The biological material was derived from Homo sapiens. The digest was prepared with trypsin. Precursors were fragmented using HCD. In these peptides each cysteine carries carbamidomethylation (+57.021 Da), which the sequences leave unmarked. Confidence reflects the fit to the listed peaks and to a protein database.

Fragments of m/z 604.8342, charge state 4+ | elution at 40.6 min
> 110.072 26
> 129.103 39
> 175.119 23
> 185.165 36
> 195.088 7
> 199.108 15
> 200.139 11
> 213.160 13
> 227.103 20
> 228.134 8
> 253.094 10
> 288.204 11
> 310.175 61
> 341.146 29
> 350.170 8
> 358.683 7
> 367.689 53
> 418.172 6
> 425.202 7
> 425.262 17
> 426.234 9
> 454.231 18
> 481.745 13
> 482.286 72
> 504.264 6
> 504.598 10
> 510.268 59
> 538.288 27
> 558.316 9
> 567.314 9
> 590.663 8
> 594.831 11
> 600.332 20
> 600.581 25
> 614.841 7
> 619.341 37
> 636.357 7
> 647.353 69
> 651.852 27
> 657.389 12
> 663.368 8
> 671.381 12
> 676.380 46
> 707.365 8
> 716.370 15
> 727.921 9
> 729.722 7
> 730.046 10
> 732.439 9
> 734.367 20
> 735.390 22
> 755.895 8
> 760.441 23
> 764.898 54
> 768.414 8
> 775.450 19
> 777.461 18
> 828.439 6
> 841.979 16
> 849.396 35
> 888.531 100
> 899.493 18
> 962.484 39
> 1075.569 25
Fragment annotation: 175.119 y1 +R; 288.204 y2 +I; 425.262 y3 +H; 482.286 y4 +G; 619.341 y5 +H; 310.175 y5^2; 734.367 y6 +D; 367.689 y6^2; 849.396 y7 +D; 425.202 y7^2; 962.484 y8 +L; 481.745 y8^2; 1075.569 y9 +L; 538.288 y9^2; 594.831 y10^2 +I; 651.852 y11^2 +N; 716.370 y12^2 +E; 764.898 y13^2 +P; 510.268 y13^3; 590.663 y15^3 +LK; 735.390 y18^3 +YRD; 768.414 y19^3 +V; 213.160 b2 +IV; 647.353 b5 +YRD; 760.441 b6 +L; 888.531 b7 +K; 614.841 b10^2 +PEN; 671.381 b11^2 +I; 727.921 b12^2 +L; 841.979 b14^2 +LD; 899.493 b15^2 +D; 358.683 y6-H2O^2; 707.365 y12-H2O^2; 755.895 y13-H2O^2; 185.165 a2; 732.439 a6; 600.332 parent-H2O^4; 600.581 parent-NH3^4; 195.088 int. HG; 199.108 int. PE-CO; 200.139 int. NI-CO; 227.103 int. PE; 228.134 int. NI; 253.094 int. DH; 341.146 int. PEN; 454.231 int. PENI; 567.314 int. PENIL; 110.072 imm(H)
Putative IDs:
1) IVYRDLKPENILLDDHGHIR, 99%
Mods: none
Elemental formula: C108H174N32O31
Calculated monoisotopic mass: 2415.3023 Da
Cleavages seen: 17 of 19
Source protein: G protein-coupled receptor kinase 6 (GRK6, P43250)
Location: 307-326
Stretches of unproven order: Y3-D5